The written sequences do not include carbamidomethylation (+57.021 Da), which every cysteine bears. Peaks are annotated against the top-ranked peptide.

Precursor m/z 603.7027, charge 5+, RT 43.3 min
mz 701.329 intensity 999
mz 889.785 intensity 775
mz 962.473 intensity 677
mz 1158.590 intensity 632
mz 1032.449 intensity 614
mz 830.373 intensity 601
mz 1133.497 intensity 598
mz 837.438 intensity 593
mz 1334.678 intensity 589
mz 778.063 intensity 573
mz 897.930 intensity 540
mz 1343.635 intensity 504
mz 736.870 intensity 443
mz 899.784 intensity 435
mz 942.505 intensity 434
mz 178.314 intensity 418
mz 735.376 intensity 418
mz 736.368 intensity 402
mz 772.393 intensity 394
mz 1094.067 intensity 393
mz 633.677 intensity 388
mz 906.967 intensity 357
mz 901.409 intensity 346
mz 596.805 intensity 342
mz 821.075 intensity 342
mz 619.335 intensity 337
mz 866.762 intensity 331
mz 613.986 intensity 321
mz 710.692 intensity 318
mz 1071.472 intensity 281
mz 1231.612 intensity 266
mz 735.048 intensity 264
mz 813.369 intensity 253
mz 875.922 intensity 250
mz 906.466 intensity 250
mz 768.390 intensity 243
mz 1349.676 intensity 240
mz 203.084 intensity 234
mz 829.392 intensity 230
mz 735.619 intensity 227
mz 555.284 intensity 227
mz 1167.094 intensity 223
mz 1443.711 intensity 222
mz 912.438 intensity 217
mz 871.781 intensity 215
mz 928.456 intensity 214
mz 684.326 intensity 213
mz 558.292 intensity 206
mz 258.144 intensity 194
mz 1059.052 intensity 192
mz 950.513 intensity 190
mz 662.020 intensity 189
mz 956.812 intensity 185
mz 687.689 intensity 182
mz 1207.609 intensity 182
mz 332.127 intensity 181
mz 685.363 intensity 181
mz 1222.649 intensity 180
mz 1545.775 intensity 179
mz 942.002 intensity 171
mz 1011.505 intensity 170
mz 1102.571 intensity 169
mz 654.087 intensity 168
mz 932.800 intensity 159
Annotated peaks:
mz,ion
829.392,y7
928.456,y8 +V
619.335,y11^2 +IPV
633.677,y17^3
555.284,z5
684.326,z6 +E
813.369,z7 +E
912.438,z8 +V
1011.505,z9 +V
558.292,z15^3
942.002,z17^2 +LP
662.020,z18^3 +T
889.785,z25^3
932.800,z26^3 +E
203.084,b2 +MA
332.127,b3 +E
772.393,b22^3
701.329,c7
830.373,c8 +E
901.409,c9 +A
1032.449,c10 +M
1133.497,c11 +T
1343.635,c13 +LP
736.368,c14^2 +K
897.930,c17^2 +DAH
735.048,c21^3
778.063,c22^3 +E
821.075,c23^3 +E
866.762,c24^3 +H
899.784,c25^3 +V
962.473,c27^3 +MG
1222.649,z11+H
1545.775,z14+H
735.376,c21^3 isotope
736.870,c14^2 isotope
Candidate sequences:
1. MAEAPPSEAMTLPKDAHIPVVEEHVMGK (secure, 99%)
PTMs: none
Formula: C131H212N34O41S3
Mass error: +2.0 ppm
Share of listed intensity explained: 61%
Backbone bonds with an ion: 18 of 27
Protein match: Microtubule-associated protein 2 (MAP2, P11137)
Residues: 379-406
Neutral mass: 3013.477 Da

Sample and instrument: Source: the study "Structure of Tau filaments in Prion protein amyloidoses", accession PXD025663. Sample from Homo sapiens. Sarkosyl-insoluble Tau from frontal cortex grey matter; urea denaturation, TCEP/chloroacetamide, trypsin/Lys-C digestion, Sep-Pak cleanup; 90 min nanoLC on 25 cm EasySpray C18, Orbitrap Fusion Lumos DDA with CID or EThcD/HCD decision tree. Digested with trypsin. Instrument used: Orbitrap Fusion Lumos. Fragmentation used: EThcD.